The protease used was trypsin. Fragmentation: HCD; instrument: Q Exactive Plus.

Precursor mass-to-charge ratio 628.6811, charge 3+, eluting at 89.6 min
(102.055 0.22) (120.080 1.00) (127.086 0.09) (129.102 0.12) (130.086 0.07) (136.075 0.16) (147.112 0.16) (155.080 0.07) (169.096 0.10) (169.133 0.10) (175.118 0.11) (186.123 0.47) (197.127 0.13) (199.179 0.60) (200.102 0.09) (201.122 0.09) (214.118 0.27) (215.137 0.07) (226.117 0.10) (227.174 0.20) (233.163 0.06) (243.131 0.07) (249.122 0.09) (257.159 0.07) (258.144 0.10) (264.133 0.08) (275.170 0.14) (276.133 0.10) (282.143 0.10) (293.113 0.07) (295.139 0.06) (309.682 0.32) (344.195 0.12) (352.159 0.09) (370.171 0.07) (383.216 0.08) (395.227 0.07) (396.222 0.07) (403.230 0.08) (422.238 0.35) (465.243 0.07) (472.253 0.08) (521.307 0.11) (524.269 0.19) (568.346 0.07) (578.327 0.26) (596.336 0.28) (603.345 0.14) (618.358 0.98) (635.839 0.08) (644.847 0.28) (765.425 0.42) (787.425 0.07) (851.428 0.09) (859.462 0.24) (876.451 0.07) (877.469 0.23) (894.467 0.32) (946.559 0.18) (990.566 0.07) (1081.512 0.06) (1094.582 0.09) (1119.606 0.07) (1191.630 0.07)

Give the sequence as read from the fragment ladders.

Converting the precursor at m/z 628.6811 (3+) to neutral mass gives 1883.021 Da.

We read the y series from the C-terminus, starting from water plus a proton (19.018):
y1 147.112: +128.094 = K
y2 275.170: +128.058 = Q
y3 422.238: +147.068 = F
y4 521.307: +99.069 = V
y5 618.358: +97.051 = P
y6 765.425: +147.067 = F
y7 894.467: +129.042 = E
y9 1094.582: +200.115 = a gap that fits L/I + S, or T + V (order open)
y10 1191.630: +97.048 = P
Taking the last y ion from MH+ leaves 692.40 = unidentified residues

For the b series, read from the N-terminus and start from a proton (1.007):
b2 227.174: +226.167 = a gap consistent with L/I + L/I
b? 596.336: +369.162 = unidentified residues
b? 877.469: +281.133 = unidentified residues
b? 1119.606: +242.137 = a gap that fits E + L/I, or K + N (order open)

Across the two ladders, b 596.336 to the complement of y 1191.630: 97.07 = P
Across the two ladders, b 877.469 to the complement of y 1094.582: 87.01 = S
Across the two ladders, b 877.469 to the complement of y 894.467: 113.10 = L/I

Reading, N- to C-terminus: {226.167}{369.162}PPSLEFPVFQK (unresolved stretches are given as masses). Read L as L or I.

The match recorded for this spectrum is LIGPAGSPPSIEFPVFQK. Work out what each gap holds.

Gap 226.167 -> LI (226.168)
Gap 369.162 -> GPAGS (369.165)
Calculated mass 1883.019 Da; observed 1883.021 Da.

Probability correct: 99%
Identified fragments: 147.112: y1; 275.170: y2; 422.238: y3; 521.307: y4; 618.358: y5; 309.682: y5²⁺; 765.425: y6; 383.216: y6²⁺; 894.467: y7; 1094.582: y9; 1191.630: y10; 644.847: y11²⁺; 227.174: b2; 596.336: b7; 877.469: b10; 1119.606: b12; 129.102: y1-H2O; 130.086: y1-NH3; 257.159: y2-H2O; 258.144: y2-NH3; 876.451: y7-H2O; 635.839: y11-H2O²⁺; 578.327: b7-H2O; 859.462: b10-H2O; 199.179: a2; 568.346: a7; 127.086: int GP-CO; 155.080: int GP; 169.096: int PA; 169.133: int PV-CO; 197.127: int PV; 201.122: int SI; 215.137: int IE-CO; 226.117: int GPA; 243.131: int IE; 264.133: int SPP-H2O; 276.133: int FQ; 282.143: int SPP; 344.195: int FPV; 395.227: int PPSI; 472.253: int PVFQ; 524.269: int PPSIE; 102.055: Imm-E; 120.080: Imm-F